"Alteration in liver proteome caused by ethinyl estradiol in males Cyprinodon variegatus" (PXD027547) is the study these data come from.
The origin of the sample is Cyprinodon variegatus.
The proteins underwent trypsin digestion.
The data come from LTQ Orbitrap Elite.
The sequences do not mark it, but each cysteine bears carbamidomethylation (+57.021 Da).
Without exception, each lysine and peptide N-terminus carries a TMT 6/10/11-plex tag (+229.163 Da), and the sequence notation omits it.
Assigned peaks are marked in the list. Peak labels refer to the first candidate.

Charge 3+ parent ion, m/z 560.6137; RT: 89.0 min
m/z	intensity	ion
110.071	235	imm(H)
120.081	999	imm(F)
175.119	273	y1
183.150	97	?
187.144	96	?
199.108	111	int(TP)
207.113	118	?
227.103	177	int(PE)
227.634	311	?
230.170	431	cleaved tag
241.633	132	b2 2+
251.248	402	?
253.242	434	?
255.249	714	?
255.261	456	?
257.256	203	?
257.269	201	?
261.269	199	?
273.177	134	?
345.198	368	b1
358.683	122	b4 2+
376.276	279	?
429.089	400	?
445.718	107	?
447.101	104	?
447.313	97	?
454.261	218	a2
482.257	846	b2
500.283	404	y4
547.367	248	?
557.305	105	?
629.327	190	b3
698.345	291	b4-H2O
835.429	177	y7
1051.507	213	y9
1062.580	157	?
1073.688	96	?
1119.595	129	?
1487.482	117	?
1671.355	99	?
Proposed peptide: DHFSESFTPEVR, very high
Mods: only the fixed ones
Elemental formula: C72[13C]4H111N18[15N]O24
Theoretical neutral mass: 1678.8154 Da
Precursor mass error: +2.3 ppm
Matched intensity: 49%
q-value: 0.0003
From protein: Histamine N-methyltransferase (A0A3Q2DCM0)
Protein's organism: Cyprinodon variegatus
Precursor neutral mass: 1678.819 Da
Residues the ladder does not order: S6-T8, P9-V11